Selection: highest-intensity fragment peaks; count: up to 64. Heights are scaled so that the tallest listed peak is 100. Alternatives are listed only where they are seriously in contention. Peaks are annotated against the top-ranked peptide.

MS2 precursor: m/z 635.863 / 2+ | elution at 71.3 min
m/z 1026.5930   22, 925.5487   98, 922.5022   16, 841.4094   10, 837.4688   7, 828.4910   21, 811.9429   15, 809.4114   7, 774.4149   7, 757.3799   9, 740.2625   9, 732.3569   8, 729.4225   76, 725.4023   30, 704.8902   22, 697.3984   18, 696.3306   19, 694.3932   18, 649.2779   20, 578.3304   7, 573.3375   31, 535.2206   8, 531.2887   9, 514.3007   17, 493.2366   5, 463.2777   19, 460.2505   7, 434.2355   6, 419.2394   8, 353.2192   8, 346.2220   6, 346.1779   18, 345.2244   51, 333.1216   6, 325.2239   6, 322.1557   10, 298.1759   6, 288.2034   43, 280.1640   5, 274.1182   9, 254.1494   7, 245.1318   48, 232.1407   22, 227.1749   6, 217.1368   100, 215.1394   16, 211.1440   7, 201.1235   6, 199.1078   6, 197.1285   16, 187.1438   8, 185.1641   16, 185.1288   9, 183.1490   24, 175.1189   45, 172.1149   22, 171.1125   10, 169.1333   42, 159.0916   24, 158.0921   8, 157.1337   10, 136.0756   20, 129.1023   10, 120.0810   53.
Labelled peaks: 175.1189 y1 | 232.1407 y2 | 345.2244 y3 | 460.2505 y4 | 573.3375 y5 | 729.4225 y7 | 828.4910 y8 | 925.5487 y9 | 463.2777 y9(2+) | 1026.5930 y10 | 245.1318 b2 | 346.1779 b3 | 158.0921 y1-NH3 | 217.1368 a2 | 169.1333 internal PV-CO | 171.1125 internal LG | 187.1438 internal IT-CO | 197.1285 internal PV | 199.1078 internal TP | 215.1394 internal IT | 254.1494 internal PVG | 280.1640 internal TPV-H2O | 298.1759 internal TPV | 353.2192 internal PVGV | 346.2220 y3+i
Suggested sequence: MITPVGVLDLGR [99%]
Modifications: none | Intensity explained: 56% | Bonds covered: 9 of 11 | Residues whose order the peaks leave open: M1-I2, G6-V7

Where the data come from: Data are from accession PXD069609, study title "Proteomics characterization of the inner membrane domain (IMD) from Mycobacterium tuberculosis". The sample comes from Mycobacterium tuberculosis TBR27. Proteins were subjected to digestion with trypsin. MS used: Q Exactive.